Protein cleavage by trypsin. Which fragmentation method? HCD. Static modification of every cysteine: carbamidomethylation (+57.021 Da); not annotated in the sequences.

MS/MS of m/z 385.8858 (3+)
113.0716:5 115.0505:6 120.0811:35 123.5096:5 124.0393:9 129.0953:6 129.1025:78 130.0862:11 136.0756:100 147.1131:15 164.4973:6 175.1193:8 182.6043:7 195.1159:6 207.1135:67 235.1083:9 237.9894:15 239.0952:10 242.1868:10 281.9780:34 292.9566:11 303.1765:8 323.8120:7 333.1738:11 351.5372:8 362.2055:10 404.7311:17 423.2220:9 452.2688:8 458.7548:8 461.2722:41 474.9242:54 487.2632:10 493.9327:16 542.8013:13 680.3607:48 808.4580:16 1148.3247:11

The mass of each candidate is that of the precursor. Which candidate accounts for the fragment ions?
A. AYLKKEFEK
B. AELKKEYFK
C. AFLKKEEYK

Candidate A.

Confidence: 0.99
Explained peaks: 120.0811: Imm-F, 129.1025: y1-H2O, 130.0862: y1-NH3, 136.0756: Imm-Y, 147.1131: y1, 207.1135: a2, 235.1083: b2, 242.1868: int LK, 362.2055: y8 3+, 404.7311: y6 2+, 423.2220: y3, 452.2688: y7-H2O 2+, 461.2722: y7 2+, 542.8013: y8 2+, 680.3607: y5, 808.4580: y6